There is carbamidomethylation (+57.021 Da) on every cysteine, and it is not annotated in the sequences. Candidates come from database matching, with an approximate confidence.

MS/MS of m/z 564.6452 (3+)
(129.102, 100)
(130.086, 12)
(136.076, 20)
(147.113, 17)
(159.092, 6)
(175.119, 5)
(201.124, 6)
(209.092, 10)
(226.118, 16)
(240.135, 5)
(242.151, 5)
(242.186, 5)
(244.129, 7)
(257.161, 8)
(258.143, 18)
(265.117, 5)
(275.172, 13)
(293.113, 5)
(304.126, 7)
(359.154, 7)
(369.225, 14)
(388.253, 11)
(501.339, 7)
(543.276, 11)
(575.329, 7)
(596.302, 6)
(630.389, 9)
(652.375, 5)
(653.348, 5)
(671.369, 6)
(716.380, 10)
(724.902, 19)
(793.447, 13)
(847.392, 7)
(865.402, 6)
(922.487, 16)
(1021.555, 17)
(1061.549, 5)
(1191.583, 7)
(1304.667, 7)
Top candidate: DKDALKVEYEIIQK [99%]
Chemical formula: C76H126N18O25
Monoisotopic mass: 1690.9142 Da
Share of listed intensity explained: 83%
Bond coverage: 11 of 13
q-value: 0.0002
Source protein: Uncharacterized protein (pdam_00001018, A0A3M6T619)
Measured neutral mass: 1690.914 Da
Peak labels: y(1) at 147.11 | y(2) at 275.17 | y(3) at 388.25 | y(4) at 501.34 | y(5) at 630.39 | y(6) at 793.45 | y(7) at 922.49 | y(8) at 1021.56 | y(9)++ at 575.33 | y(12)++ at 724.90 | b(2) at 244.13 | b(3) at 359.15 | b(5) at 543.28 | b(6) at 671.37 | b(10) at 1191.58 | b(10)++ at 596.30 | b(11) at 1304.67 | y(1)-H2O at 129.10 | y(1)-NH3 at 130.09 | y(2)-H2O at 257.16 | y(2)-NH3 at 258.14 | y(12)-NH3++ at 716.38 | b(2)-H2O at 226.12 | IQ internal at 242.15 | LK internal at 242.19 | EY-CO internal at 265.12 | EY internal at 293.11 | imm Y at 136.08

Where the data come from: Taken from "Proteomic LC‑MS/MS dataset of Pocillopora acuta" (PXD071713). Species sampled: Pocillopora acuta. Sample conditions: material: whole larvae (pool of 10); time: stage 4 settler. Digestion enzyme: trypsin. Tandem mass spectra were obtained on Q Exactive HF by means of HCD fragmentation.